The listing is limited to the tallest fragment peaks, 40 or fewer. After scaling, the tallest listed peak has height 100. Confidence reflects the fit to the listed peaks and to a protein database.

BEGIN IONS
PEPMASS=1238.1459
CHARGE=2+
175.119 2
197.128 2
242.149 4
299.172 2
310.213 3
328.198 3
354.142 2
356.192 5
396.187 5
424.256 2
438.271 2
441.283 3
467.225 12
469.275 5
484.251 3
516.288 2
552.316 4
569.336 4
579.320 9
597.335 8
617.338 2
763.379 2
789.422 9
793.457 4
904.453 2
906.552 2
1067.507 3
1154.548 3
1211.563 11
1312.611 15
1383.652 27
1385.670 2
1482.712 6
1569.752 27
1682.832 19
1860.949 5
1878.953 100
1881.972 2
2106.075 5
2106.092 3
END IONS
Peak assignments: 175.119 is y1 +R; 516.288 is y4 +NLN; 617.338 is y5 +T; 789.422 is y7 +TA; 904.453 is y8 +D; 1067.507 is y9 +Y; 1154.548 is y10 +S; 1211.563 is y11 +G; 1312.611 is y12 +T; 1383.652 is y13 +A; 1482.712 is y14 +V; 1569.752 is y15 +S; 1682.832 is y16 +L; 1878.953 is y18 +PV; 2106.075 is y21 +GGL; 242.149 is b3 +GAL; 484.251 is b6 +QGG; 597.335 is b7 +L; 793.457 is b9 +PV; 1860.949 is y18-H2O; 467.225 is b6-NH3; 579.320 is b7-H2O; 569.336 is a7; 197.128 is internal PV; 299.172 is internal LQG; 310.213 is internal LPV; 356.192 is internal LQGG
Best candidate: GALQGGLPVLSVATGSYDTATNLNR [firm]
Molecular formula: C106H175N31O37
Error: +0.3 ppm
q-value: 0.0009
Order taken from the database: G1-L3, P8-V9, T19-A20, N22-N24

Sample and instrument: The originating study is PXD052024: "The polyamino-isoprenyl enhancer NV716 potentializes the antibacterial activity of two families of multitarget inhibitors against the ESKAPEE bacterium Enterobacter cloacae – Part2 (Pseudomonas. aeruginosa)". Sample: Pseudomonas aeruginosa BWHPSA046. Sample conditions: strain: PAO1; material: total cell lysate; extract: streptavidin enrichment of desthiobiotin-clicked proteins. Proteins were digested with trypsin. The peptides were measured on Q Exactive Plus. Peaks come from MaxQuant's processed lists, in which most multiply charged fragments are given as 1+.